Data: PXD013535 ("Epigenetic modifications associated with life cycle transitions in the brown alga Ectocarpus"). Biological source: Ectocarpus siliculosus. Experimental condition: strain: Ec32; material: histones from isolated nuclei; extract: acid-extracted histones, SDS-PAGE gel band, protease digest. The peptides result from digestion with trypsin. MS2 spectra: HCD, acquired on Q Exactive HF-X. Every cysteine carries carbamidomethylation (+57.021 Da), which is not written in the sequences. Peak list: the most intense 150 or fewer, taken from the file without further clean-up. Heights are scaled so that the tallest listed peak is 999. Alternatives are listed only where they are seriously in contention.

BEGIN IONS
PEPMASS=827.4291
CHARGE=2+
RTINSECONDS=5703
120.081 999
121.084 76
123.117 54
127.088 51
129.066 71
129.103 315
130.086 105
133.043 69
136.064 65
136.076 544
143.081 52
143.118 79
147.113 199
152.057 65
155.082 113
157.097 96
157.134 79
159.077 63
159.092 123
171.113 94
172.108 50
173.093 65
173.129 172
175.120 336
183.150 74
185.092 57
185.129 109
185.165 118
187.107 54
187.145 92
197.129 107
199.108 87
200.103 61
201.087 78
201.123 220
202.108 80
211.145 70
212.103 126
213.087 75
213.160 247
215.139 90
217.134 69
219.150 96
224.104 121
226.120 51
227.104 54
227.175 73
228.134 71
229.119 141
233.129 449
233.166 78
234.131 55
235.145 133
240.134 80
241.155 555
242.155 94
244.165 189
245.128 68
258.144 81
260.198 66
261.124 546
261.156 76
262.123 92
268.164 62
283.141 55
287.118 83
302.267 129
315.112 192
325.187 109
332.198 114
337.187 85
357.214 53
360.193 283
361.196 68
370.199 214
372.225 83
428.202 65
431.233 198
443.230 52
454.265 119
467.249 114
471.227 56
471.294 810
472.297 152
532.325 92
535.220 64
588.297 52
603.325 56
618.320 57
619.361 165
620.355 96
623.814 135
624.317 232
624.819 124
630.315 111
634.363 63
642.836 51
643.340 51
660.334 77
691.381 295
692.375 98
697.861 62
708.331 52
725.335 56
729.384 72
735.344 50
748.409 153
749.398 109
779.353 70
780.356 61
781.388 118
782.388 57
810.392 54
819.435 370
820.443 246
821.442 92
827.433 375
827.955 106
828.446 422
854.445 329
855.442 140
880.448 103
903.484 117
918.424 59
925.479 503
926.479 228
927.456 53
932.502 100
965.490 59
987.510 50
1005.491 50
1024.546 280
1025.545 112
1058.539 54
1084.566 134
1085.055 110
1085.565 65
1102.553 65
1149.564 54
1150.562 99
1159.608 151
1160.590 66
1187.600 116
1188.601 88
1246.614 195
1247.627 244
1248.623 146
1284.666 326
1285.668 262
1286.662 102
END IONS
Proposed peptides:
1) (fo)-LVEPYVAYGYPNLK [85%]
2) anything else [15%]
Theoretical neutral mass: 1652.8450 Da; Precursor error: -0.8 ppm; Cleavages seen: 11 of 13; Protein match: 60S ribosomal protein L7 (Esi_0103_0025, D8LCF0); Residues: 134-147; Species: Ectocarpus siliculosus; Measured neutral mass: 1652.844 Da; Residues whose order the peaks leave open: L1-V2, P11-N12
Interpreted peaks: y1-H2O+ 129.103; y1-NH3+ 130.086; imm. Y 136.076; y1+ 147.113; a2+ 213.160; b2+ 241.155; y2+ 260.198; int PNL 325.187; y3-NH3+ 357.214; int PYV 360.193; int PYV isotope 361.196; b3+ 370.199; int PYVA 431.233; y4-NH3+ 454.265; b4+ 467.249; y4+ 471.294; y4+ isotope 472.297; b5+ 630.315; y5+ 634.363; y11++ 642.836; y11++ isotope 643.340; y6+ 691.381; b6+ 729.384; prec++ 827.433; y7+ 854.445; y7+ isotope 855.442; y8+ 925.479; y8+ isotope 926.479; y9+ 1024.546; y9+ isotope 1025.545; y11+ 1284.666; y11+ isotope 1285.668; y11+ 2nd isotope 1286.662